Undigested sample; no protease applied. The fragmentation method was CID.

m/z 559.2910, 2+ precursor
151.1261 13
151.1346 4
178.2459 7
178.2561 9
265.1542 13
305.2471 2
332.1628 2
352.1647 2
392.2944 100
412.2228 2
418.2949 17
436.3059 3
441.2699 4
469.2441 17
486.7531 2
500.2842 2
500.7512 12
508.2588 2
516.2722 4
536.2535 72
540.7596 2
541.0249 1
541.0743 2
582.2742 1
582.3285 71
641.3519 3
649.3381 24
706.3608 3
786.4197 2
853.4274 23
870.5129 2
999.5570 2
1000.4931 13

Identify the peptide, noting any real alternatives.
{"AIM(+15.99)GFIGFFV": "confident"}

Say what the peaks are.
y2 265.1542
y3 412.2228
y4 469.2441
y5 582.3285
y7 786.4197
b3 332.1628
b5 536.2535
b6 649.3381
b7 706.3608
b8 853.4274
b9 1000.4931
a5 508.2588
internal GFF 352.1647

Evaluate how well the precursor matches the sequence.
Calculated m/z: 559.2912; error: -0.3 ppm.